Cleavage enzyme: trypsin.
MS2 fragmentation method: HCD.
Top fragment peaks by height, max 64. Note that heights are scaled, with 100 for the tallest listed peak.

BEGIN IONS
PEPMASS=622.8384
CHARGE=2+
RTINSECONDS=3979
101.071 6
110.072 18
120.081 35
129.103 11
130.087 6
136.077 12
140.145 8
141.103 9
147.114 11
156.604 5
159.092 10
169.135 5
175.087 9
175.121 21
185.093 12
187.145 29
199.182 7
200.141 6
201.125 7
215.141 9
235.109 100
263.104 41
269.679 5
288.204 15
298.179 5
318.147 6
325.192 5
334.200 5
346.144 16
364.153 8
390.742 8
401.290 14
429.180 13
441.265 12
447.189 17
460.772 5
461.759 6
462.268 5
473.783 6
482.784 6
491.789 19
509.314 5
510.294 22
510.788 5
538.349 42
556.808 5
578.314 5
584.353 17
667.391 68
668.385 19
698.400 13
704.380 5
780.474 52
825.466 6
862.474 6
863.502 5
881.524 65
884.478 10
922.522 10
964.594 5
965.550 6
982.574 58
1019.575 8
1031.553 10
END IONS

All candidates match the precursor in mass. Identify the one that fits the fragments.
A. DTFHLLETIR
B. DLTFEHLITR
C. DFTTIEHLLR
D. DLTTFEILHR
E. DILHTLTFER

C, sequence DFTTIEHLLR. Matching b and y ions: 5 for A, 1 for B, 14 for C, 4 for D and 1 for E.

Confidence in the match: 99%
Ions assigned:
- imm H, 110.072
- imm F, 120.081
- y1, 175.121
- a2, 235.109
- b2, 263.104
- y2, 288.204
- y5-18^2, 325.192
- y5^2, 334.200
- b3-18, 346.144
- b3, 364.153
- y6^2, 390.742
- y3, 401.290
- y7^2, 441.265
- b4-18, 447.189
- y8-18^2, 482.784
- y8^2, 491.789
- y4, 538.349
- y9-17^2, 556.808
- y5, 667.391
- y6, 780.474
- y7, 881.524
- y8-17, 965.550
- y8, 982.574
Apparently also in the isolation window: TLFWNPVVNR (2+, m/z 623.34): b2 215.141, y5 584.353, y6 698.400, y7 884.478, y8 1031.553